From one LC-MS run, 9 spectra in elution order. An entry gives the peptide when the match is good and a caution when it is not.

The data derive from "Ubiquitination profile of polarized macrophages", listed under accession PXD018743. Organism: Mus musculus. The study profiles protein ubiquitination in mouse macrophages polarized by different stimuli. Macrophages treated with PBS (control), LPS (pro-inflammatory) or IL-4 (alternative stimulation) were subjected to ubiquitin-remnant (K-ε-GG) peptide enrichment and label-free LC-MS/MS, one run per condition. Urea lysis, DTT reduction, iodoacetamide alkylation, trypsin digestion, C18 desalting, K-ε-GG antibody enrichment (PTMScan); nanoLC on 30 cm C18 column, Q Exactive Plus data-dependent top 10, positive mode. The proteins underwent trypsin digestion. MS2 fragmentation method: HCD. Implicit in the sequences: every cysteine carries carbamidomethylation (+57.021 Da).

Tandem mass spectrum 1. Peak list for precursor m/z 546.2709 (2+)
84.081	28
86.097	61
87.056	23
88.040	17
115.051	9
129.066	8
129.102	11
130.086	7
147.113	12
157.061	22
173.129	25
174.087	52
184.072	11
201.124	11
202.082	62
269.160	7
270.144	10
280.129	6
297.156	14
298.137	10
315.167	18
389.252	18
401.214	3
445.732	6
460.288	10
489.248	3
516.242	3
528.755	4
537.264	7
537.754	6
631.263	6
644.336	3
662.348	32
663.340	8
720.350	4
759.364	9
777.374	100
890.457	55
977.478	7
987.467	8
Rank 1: NSLDDSAK[GG]K
Estimated confidence: 99%
Formula: C43H74N14O19
Theoretical neutral mass: 1090.5255 Da
Error: +1.6 ppm
Intensity explained: 86%
Source protein: Signal peptidase complex subunit 2 (Spcs2, Q9CYN2)
Protein's organism: Mus musculus
Neutral mass: 1090.527 Da
Assignments: 84.081 immonium K-NH3, 86.097 immonium L/I, 87.056 a1+, 88.040 immonium D, 129.102 y1-H2O+, 130.086 y1-NH3+, 147.113 y1+, 173.129 SL-CO internal, 174.087 a2+, 184.072 b2-H2O+, 201.124 SL internal, 202.082 b2+, 297.156 b3-H2O+, 298.137 b3-NH3+, 315.167 b3+, 389.252 y2+, 401.214 SAK[GG] internal, 445.732 y7++, 460.288 y3+, 489.248 y8++, 516.242 DSAK[GG] internal, 537.264 prec-H2O++, 537.754 prec-NH3++, 644.336 y5-H2O+, 662.348 y5+, 759.364 y6-H2O+, 777.374 y6+, 890.457 y7+

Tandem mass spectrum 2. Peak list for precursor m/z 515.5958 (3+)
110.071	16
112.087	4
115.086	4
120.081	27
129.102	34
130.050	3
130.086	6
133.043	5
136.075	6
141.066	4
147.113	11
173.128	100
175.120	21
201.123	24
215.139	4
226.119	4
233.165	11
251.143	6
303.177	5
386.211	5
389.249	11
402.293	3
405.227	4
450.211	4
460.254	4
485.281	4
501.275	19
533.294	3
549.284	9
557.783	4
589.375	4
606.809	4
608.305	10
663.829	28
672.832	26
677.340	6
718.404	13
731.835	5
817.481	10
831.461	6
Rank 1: SLETCHVESIK[GG]K
Estimated confidence: 98%
Formula: C64H109N19O23S
Theoretical neutral mass: 1543.7664 Da
Error: -0.6 ppm
Intensity explained: 65%
Source protein: Interferon-induced very large GTPase 1 (Gvin1, Q80SU7)
Protein's organism: Mus musculus
Neutral mass: 1543.766 Da
Assignments: 110.071 immonium H, 129.102 y1-H2O+, 130.086 y1-NH3+, 133.043 immonium C(cam), 147.113 y1+, 173.128 a2+, 201.123 b2+, 389.249 y2+, 549.284 y8-NH3++, 557.783 y8++, 589.375 y4+, 608.305 y9++, 663.829 y10-H2O++, 672.832 y10++, 718.404 y5+, 817.481 y6+

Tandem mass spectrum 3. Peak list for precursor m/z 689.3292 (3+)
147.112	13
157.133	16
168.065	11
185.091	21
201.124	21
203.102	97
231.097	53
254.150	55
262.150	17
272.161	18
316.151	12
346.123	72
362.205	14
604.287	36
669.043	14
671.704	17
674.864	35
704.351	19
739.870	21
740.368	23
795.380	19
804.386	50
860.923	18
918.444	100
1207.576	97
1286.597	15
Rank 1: TEDLEATSEHFK[GG]TTSQK
Estimated confidence: 85%
Competing matches: anything else (prob. 15%)
Formula: C86H136N24O35
Theoretical neutral mass: 2064.9600 Da
Error: +2.8 ppm
Intensity explained: 56%
Source protein: Vesicle-associated membrane protein 8 (Vamp8, O70404)
Protein's organism: Mus musculus
Neutral mass: 2064.966 Da
Assignments: 147.112 y1+, 203.102 a2+, 231.097 b2+, 346.123 b3+, 362.205 y3+, 704.351 y11++, 739.870 y12++, 740.368 y12++ M+1, 795.380 y13-H2O++, 804.386 y13++, 860.923 y14++, 918.444 y15++

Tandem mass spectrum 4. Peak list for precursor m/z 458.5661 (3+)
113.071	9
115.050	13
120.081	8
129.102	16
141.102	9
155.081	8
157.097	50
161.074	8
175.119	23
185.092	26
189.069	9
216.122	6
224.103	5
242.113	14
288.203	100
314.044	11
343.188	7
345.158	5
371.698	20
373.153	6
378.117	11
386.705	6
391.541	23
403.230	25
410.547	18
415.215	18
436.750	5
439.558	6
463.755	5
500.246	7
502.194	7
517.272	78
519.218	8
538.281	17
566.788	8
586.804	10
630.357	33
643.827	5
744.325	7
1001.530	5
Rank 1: SPGMEK[GG]INDLR
Estimated confidence: 90%
Competing matches: SPGMEK[GG]LNDLR (prob. 10%)
The sequence fits with Ile and with Leu.
Formula: C56H96N18O20S
Theoretical neutral mass: 1372.6769 Da
Error: -0.3 ppm
Intensity explained: 66%
Neutral mass: 1372.676 Da
Assignments (top candidate): 155.081 PG internal, 157.097 a2+, 161.074 GM-CO internal, 175.119 y1+, 185.092 b2+, 189.069 GM internal, 224.103 b3-H2O+, 242.113 b3+, 288.203 y2+, 345.158 a4+, 373.153 b4+, 403.230 y3+, 436.750 y6++, 500.246 y4-NH3+, 502.194 b5+, 517.272 y4+, 566.788 y8++, 630.357 y5+, 643.827 y10++, 744.325 b6+, 1001.530 y7+

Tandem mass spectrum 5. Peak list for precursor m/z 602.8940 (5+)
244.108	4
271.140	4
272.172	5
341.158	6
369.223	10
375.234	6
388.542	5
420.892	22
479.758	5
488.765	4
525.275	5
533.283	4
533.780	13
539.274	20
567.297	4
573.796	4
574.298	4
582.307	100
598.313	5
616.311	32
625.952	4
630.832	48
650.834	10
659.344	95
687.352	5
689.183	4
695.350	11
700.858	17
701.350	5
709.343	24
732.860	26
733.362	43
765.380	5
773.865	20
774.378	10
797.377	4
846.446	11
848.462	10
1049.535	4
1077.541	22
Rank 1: LK[GG]HGHFGWPGWEM[Oxidation]GPPGNWSPRPPR
Estimated confidence: 90%
Formula: C139H192N42O33S
Theoretical neutral mass: 3009.4358 Da
Error: -0.7 ppm
Intensity explained: 86%
Source protein: Sequestosome-1 (Sqstm1, Q64337)
Protein's organism: Mus musculus
Neutral mass: 3009.434 Da
Assignments: 244.108 GW internal, 272.172 y2+, 341.158 GWP internal, 369.223 y3+, 388.542 y10+++, 420.892 y11+++, 525.275 y9-NH3++, 533.283 b4-NH3+, 533.780 y9++, 539.274 b8++, 573.796 y10-NH3++, 574.298 y10-NH3++ M+1, 582.307 y10++, 616.311 b10++, 630.832 y11++, 650.834 y12-NH3++, 659.344 y12++, 700.858 y13-CH4SO++, 709.343 b11++, 732.860 y13++, 733.362 y13++ M+1, 765.380 y14-CH4SO++, 773.865 b12++, 797.377 y14++, 1049.535 y9-NH3+, 1077.541 b8+

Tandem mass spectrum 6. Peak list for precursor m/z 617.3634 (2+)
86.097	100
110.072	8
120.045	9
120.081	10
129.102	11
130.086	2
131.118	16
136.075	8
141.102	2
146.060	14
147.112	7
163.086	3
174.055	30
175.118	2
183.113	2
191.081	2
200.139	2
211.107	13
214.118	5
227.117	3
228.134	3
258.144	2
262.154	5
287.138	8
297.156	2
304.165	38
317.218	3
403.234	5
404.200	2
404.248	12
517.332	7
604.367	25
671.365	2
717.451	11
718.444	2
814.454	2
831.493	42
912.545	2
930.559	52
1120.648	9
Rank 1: no reliable match
Neutral mass: 1232.712 Da

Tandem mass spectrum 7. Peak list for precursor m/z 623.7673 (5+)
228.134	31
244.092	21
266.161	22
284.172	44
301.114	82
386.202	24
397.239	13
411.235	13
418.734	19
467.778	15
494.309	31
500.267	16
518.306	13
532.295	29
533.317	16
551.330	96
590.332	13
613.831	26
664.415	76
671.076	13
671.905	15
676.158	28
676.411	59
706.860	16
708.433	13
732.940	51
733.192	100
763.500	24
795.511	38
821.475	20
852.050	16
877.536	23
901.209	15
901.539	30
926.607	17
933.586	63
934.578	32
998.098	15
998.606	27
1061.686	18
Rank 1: DAGGIAGLKSHLEYLSTLKVKGLVLGPIHK
Estimated confidence: 90%
Formula: C143H240N38O39
Theoretical neutral mass: 3113.7965 Da
Error: +1.2 ppm
Intensity explained: 54%
Source protein: Amino acid transporter heavy chain SLC3A2 (Slc3a2, P10852)
Protein's organism: Mus musculus
Neutral mass: 3113.800 Da
Assignments: 228.134 GGI internal, 244.092 b3+, 266.161 y2-H2O+, 284.172 y2+, 301.114 b4+, 494.309 y4+, 551.330 y5+, 664.415 y6+, 706.860 b14++, 795.511 y15++, 852.050 y16++, 877.536 y24+++, 901.209 y25+++, 901.539 y25+++ M+1, 933.586 y9+, 998.098 y18++, 998.606 y18++ M+1, 1061.686 y10+

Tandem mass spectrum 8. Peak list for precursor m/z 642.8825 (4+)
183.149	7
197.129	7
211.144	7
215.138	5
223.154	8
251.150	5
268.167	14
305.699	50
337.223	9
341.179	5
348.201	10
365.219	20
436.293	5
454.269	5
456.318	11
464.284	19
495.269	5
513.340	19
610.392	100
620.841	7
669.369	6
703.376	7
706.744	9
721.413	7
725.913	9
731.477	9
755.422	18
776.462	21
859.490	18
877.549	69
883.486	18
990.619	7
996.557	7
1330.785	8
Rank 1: AGLPLHFFIKPDK[GG]LPGLPGPLVK
Estimated confidence: 65%
Competing matches: AGLPLHFFIK[GG]PDKLPGLPGPLVK (prob. 25%)
The fragments leave the site open.
Source protein: Macrophage-expressed gene 1 protein (Mpeg1, A1L314)
Protein's organism: Mus musculus
Neutral mass: 2567.501 Da
Assignments (top candidate): 183.149 LP-CO internal, 211.144 LP internal, 223.154 LH-CO internal, 251.150 LH internal, 268.167 GLP internal, 305.699 y6++, 348.201 PLH internal, 365.219 PGLP internal, 454.269 IKPD internal, 456.318 y4+, 464.284 PGPLV internal, 495.269 PLHF internal, 513.340 y5+, 610.392 y6+, 755.422 PLHFFI internal, 776.462 y20+++, 877.549 y9+, 883.486 b8+, 990.619 y10+, 996.557 b9+, 1330.785 y12-NH3+

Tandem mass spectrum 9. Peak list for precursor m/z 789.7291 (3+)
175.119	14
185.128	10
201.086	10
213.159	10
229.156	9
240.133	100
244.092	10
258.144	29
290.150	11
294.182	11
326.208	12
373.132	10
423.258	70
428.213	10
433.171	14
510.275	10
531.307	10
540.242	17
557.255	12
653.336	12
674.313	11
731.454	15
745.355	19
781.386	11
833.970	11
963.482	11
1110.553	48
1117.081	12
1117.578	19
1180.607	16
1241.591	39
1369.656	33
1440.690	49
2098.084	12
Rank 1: GTVLAEDQLAQMSK[GG]QLDMFK
Estimated confidence: 90%
Formula: C101H167N27O34S2
Theoretical neutral mass: 2366.1610 Da
Error: +1.9 ppm
Intensity explained: 59%
Source protein: Vacuolar-sorting protein SNF8 (Snf8, Q9CZ28)
Protein's organism: Mus musculus
Neutral mass: 2366.165 Da
Assignments: 185.128 LA internal, 201.086 AE internal, 213.159 VL internal, 240.133 b3-H2O+, 244.092 DQ internal, 258.144 b3+, 294.182 y2+, 373.132 EDQ internal, 428.213 DQLA internal, 540.242 y4+, 653.336 y5+, 781.386 y6+, 1110.553 y8+, 1241.591 y9+, 1369.656 y10+, 1440.690 y11+